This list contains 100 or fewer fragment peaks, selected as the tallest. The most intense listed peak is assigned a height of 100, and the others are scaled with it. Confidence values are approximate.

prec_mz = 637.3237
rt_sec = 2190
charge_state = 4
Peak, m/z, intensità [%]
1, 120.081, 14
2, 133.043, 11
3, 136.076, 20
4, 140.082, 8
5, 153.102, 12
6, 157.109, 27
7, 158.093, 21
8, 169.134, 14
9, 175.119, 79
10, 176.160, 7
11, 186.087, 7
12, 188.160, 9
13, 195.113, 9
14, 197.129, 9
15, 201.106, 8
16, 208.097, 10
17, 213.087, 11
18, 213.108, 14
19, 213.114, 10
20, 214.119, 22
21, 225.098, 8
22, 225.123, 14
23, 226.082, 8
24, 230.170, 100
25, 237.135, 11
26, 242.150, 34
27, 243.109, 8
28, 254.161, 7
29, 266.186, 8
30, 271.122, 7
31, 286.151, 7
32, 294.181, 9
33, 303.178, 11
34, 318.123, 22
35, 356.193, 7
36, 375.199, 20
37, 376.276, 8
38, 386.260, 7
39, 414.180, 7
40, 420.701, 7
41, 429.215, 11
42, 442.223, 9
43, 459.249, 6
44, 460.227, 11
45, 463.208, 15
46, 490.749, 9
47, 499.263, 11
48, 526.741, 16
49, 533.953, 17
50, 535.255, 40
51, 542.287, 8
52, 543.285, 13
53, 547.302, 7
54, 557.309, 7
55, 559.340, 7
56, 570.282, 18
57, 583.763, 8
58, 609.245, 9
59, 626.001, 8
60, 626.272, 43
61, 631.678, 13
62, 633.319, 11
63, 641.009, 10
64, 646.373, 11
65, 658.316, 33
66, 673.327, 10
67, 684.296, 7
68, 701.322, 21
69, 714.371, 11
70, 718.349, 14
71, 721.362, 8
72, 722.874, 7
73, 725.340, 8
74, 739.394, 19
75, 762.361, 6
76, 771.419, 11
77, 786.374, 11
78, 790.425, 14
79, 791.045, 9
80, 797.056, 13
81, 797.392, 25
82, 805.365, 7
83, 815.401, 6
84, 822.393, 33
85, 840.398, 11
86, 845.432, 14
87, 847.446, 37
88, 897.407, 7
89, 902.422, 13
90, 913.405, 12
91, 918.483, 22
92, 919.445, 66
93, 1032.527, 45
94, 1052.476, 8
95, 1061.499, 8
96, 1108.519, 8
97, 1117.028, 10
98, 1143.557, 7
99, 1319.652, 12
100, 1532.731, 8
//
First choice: RPMGQMRPDNSK[TMT6plex]PPVYGAC[Carbamidomethyl]R
Estimated probability: 0.99
Modifications: a TMT 6/10/11-plex tag on K12 and carbamidomethylation on C19 | Formula: C104[13C]4H177N34[15N]O30S3 | Error: -0.4 ppm | Explained intensity: 57% | Bonds covered: 15 of 19 | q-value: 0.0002 | Taxon: Mus musculus | Neutral mass: 2545.266 Da
Fragment matches:
y1 +R 175.12
y4 +GAC[Carbamidomethyl] 463.21
y5 +Y 626.27
y6 +V 725.34
y7 +P 822.39
y8 +P 919.45
y8++ 460.23
y11++ +NSK[TMT6plex] 739.39
y13++ +PD 845.43
y17+++ 721.36
y19+++ +PM 797.39
b2 +RP 254.16
b4 +MG 442.22
b5 +Q 570.28
b6 +M 701.32
b7++ +R 429.22
b9++ +PD 535.26
b12+++ +NSK[TMT6plex] 543.29
b15+++ +PPV 641.01
b17+++ +YG 714.37
y1-H2O 157.11
y1-NH3 158.09
y2-NH3 318.12
y5-NH3 609.25
y7-NH3 805.37
y8-NH3 902.42
b2-NH3 237.14
b6-NH3 684.30
b7-NH3 840.40
b7-NH3++ 420.70
b9-NH3 1052.48
b9-NH3++ 526.74
b10-NH3++ 583.76
a5 542.29
a6 673.33
int. PV-CO 169.13
int. GQ 186.09
int. PP 195.11
int. PV 197.13
int. PD 213.09
int. PPV 294.18
int. PMGQ 414.18
int. NSK[TMT6plex] 559.34
int. PDNSK[TMT6plex] 771.42
Imm-C(cam) 133.04
Imm-Y 136.08
cleaved tag 230.17

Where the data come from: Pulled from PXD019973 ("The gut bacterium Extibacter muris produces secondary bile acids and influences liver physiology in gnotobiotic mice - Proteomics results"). The biological material was derived from Mus musculus. Sample details: material: liver. Proteolysis was carried out with trypsin. The measurements were made on Q Exactive HF.